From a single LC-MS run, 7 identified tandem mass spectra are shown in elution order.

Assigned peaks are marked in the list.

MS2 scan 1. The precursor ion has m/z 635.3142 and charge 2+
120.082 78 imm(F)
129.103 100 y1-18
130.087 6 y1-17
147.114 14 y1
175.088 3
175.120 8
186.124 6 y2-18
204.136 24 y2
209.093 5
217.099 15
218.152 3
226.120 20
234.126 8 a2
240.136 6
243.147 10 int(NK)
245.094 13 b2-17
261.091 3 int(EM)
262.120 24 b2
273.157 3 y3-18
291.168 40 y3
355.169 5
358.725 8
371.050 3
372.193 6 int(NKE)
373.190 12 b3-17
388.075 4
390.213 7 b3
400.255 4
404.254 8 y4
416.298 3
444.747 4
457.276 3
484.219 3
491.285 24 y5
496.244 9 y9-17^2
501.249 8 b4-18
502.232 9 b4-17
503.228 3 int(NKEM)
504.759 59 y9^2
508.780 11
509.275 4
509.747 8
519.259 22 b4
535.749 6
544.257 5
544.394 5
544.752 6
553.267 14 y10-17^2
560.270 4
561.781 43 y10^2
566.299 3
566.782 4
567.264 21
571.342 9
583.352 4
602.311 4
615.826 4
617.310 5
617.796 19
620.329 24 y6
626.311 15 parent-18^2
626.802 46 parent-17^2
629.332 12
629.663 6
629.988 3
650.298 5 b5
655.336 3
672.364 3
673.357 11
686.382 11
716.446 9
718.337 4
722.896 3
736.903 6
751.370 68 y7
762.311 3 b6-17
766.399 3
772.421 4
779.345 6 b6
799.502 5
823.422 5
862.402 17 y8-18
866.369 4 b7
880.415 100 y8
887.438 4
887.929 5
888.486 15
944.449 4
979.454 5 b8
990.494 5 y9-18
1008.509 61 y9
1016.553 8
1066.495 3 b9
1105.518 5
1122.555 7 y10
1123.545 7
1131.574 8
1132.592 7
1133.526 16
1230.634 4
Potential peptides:
#1 FNKEMESLSGK (0.99)
Modified residues: none | Mass error: +5.3 ppm | Intensity explained: 70% | Bonds covered: 10 of 10 | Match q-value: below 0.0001 | Observed mass: 1268.614 Da

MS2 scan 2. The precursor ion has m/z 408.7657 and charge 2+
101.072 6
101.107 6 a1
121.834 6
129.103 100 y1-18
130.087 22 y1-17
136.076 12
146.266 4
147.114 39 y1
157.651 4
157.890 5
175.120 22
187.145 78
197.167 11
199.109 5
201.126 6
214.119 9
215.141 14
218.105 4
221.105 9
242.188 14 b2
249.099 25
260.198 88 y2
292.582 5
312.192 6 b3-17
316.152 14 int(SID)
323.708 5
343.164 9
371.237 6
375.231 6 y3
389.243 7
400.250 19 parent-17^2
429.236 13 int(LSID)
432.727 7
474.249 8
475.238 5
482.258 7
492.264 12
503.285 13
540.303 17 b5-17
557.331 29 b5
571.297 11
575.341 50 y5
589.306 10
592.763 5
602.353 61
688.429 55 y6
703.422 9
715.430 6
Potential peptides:
#1 KLSIDLK (0.95)
Modified residues: none | Mass error: +6.4 ppm | Intensity explained: 54% | Bonds covered: 5 of 6 | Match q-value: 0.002 | Observed mass: 815.517 Da

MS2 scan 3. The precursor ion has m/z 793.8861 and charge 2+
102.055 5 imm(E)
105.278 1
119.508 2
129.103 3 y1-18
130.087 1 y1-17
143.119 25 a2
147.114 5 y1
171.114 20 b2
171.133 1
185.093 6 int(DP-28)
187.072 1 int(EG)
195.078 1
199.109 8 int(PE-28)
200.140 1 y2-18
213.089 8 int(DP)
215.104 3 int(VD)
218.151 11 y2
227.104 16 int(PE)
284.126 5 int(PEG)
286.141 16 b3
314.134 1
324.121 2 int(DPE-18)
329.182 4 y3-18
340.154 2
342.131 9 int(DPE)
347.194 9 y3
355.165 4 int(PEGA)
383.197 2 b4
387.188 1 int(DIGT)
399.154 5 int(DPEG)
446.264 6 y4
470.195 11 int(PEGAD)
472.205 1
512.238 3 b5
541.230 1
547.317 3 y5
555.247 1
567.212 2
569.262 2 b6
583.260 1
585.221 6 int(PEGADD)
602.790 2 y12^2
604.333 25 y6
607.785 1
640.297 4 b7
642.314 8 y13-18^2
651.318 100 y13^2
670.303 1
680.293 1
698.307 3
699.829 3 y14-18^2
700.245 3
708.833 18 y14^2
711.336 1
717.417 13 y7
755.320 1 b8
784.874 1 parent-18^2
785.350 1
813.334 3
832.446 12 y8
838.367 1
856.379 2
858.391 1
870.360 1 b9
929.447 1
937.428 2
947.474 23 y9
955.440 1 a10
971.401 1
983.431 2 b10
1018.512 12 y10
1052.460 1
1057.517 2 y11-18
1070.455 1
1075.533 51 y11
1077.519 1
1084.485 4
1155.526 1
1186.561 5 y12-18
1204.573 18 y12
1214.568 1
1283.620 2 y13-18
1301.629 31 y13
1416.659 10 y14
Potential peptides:
#1 AVDPEGADDIGTVEAK (0.99)
Modified residues: none | Mass error: +6.6 ppm | Intensity explained: 92% | Bonds covered: 14 of 15 | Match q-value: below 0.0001 | Observed mass: 1585.758 Da

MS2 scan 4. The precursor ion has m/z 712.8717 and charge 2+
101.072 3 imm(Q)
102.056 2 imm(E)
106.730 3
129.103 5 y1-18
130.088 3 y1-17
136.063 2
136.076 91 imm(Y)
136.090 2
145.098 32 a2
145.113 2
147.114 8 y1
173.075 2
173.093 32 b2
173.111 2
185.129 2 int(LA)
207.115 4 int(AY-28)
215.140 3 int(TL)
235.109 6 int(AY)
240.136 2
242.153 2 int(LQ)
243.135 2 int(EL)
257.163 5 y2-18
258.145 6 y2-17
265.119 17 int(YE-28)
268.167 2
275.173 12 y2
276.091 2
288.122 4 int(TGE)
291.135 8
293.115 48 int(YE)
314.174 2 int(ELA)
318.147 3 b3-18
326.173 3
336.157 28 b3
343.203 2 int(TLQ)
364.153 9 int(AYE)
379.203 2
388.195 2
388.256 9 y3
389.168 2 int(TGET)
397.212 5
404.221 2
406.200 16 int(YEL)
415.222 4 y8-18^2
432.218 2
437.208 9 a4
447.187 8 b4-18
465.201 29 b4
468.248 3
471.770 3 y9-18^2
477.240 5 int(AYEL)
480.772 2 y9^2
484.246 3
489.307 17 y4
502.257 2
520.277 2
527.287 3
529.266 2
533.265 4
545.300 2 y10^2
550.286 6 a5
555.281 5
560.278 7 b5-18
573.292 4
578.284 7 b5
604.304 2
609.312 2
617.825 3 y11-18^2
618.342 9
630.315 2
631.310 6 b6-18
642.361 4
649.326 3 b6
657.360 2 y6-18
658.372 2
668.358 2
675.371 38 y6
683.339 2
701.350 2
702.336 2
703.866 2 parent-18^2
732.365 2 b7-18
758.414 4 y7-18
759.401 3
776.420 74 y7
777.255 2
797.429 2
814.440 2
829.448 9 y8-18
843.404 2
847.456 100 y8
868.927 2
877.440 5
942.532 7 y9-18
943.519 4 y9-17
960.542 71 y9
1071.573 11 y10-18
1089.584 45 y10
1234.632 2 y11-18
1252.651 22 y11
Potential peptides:
#1 TAYELATGETLQK (0.99)
Modified residues: none | Mass error: +6.6 ppm | Intensity explained: 88% | Bonds covered: 10 of 12 | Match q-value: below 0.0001 | Observed mass: 1423.729 Da

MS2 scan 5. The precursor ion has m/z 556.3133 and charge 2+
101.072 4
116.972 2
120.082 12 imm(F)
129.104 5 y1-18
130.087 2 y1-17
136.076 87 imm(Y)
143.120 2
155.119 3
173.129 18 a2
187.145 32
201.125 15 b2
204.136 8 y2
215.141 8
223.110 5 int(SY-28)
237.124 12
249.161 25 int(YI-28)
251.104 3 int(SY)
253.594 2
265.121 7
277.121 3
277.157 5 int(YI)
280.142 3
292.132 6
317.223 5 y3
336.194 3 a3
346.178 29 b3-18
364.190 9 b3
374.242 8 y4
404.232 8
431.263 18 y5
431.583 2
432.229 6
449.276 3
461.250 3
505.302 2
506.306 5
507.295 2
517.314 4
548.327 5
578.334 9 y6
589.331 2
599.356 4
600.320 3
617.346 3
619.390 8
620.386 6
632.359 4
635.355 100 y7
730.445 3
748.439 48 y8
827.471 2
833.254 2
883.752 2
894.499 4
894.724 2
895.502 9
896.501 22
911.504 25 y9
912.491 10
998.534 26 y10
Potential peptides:
#1 LSYIGFGGLGK (0.99)
Modified residues: none | Mass error: +4.2 ppm | Intensity explained: 69% | Bonds covered: 9 of 10 | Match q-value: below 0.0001 | Observed mass: 1110.612 Da

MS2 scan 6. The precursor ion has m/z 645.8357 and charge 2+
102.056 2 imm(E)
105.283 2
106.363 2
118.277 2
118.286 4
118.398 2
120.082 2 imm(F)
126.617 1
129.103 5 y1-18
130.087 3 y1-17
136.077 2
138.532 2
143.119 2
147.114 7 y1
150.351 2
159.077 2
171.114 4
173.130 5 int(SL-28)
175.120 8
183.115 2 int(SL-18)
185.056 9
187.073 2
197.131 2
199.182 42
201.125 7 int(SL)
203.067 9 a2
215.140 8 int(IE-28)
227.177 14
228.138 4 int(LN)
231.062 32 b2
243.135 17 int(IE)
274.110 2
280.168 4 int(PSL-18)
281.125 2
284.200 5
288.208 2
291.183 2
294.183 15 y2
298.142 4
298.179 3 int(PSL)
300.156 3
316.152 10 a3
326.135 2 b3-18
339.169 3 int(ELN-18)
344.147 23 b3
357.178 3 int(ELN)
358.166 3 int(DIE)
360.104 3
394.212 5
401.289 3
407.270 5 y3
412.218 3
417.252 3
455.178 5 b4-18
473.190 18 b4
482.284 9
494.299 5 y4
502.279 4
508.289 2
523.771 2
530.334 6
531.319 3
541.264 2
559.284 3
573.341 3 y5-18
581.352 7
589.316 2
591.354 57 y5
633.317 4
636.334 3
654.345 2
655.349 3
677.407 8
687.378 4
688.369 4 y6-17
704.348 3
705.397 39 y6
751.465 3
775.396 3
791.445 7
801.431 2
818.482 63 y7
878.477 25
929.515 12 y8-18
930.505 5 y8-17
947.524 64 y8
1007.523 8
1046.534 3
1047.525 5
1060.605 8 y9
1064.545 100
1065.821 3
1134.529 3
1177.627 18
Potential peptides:
#1 DDIELNPSLFK (0.99)
Modified residues: none | Mass error: +5.0 ppm | Intensity explained: 54% | Bonds covered: 9 of 10 | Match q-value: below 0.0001 | Observed mass: 1289.657 Da
Another precursor seems to contribute: ILGESNFELLR, 2+, precursor 645.86. Ions: y1 175.120, b2 227.177, b3 284.200, y3 401.289, y4 530.334, y5 677.407, y6 791.445, y7 878.477, y8 1007.523, y9 1064.545, y10 1177.627

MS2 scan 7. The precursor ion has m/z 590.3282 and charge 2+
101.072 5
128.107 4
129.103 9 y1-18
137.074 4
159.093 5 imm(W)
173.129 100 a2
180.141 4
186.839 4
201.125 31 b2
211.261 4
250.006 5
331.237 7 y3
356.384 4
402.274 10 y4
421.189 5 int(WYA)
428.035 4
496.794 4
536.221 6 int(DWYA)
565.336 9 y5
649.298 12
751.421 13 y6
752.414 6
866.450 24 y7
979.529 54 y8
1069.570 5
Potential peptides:
#1 TVLDWYALAK (0.99)
Modified residues: none | Mass error: +7.0 ppm | Intensity explained: 81% | Bonds covered: 6 of 9 | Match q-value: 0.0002 | Observed mass: 1178.642 Da

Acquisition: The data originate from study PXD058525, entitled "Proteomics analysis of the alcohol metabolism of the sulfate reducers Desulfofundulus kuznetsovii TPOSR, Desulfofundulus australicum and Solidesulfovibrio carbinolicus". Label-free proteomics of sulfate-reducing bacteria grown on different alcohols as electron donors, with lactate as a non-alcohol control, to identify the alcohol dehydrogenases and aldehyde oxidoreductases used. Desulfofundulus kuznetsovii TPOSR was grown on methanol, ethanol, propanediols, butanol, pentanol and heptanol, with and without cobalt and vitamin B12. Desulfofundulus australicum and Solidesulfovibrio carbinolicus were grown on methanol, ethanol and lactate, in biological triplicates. Mid-exponential cells pelleted, sonicated, reduced (DTT), urea-denatured, acrylamide-alkylated, protein aggregation capture on magnetic beads, on-bead trypsin digestion, C8 cleanup; label-free nLC-MS/MS on Orbitrap Exploris 480. Experimental condition: material: cells; genotype: wild type; treatment: electron donor: ethanol; dose: 20 mM; medium: sulfate basal medium with cobalt and vitamin B12; time: mid-exponential phase. The peptides come from proteins digested with trypsin. Spectra were recorded on Orbitrap Exploris 480 using HCD fragmentation.